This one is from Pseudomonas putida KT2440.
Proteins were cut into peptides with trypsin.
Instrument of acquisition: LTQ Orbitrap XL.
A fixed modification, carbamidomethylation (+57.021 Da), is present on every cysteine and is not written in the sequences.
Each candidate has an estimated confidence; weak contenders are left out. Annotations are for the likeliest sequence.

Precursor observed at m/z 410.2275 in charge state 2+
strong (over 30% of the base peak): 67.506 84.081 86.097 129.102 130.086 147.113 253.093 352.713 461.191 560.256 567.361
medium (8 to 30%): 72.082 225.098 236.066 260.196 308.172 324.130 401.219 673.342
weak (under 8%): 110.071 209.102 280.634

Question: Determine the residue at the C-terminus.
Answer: Lysine, written K.

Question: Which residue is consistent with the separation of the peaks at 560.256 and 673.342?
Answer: The gap amounts to 113.086; the matching residue is leucine or isoleucine (L/I) at residue mass 113.084.

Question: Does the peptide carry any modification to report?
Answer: No.

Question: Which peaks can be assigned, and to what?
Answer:
147.113	y1
260.196	y2
567.361	y5
352.713	y6^2
253.093	b2
324.130	b3
461.191	b4
560.256	b5
280.634	b5^2
673.342	b6
129.102	y1-H2O
130.086	y1-NH3
225.098	a2
401.219	precursor-H2O^2
209.102	int(HA)
308.172	int(AHV)
72.082	Imm-V
84.081	Imm-K-NH3
86.097	Imm-L/I
110.071	Imm-H

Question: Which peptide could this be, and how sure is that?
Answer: {"DHAHVLK": "secure, 99%"}

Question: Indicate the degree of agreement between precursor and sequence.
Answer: The calculated m/z comes out at 410.2272, for an error of +0.7 ppm.

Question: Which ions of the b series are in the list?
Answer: b2, b3, b4, b5 and b6.